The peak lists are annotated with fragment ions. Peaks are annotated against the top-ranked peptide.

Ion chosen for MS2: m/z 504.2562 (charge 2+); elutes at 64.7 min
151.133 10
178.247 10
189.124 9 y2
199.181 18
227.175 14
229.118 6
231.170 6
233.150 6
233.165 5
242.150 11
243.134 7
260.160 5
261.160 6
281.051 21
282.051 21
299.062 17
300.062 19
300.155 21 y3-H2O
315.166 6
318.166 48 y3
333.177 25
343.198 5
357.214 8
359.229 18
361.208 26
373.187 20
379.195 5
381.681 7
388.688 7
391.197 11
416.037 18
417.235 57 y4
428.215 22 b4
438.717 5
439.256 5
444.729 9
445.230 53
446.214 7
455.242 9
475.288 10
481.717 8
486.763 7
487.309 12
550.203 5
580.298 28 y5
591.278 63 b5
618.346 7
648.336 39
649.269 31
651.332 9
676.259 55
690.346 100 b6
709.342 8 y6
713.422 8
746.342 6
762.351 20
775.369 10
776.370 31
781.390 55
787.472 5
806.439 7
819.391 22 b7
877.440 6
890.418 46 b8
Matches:
1) GLQEYVEAV, 99%
Calculated monoisotopic mass: 1006.4971 Da
Error: +0.7 ppm
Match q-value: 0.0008
Organism: Homo sapiens
Precursor neutral mass: 1006.498 Da
Order not shown by the fragments: G1-Q3

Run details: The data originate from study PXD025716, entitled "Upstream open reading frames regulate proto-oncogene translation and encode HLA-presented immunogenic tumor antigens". Species: Homo sapiens. Proteolytic digestion was not part of the sample preparation. How were the ions fragmented? By CID.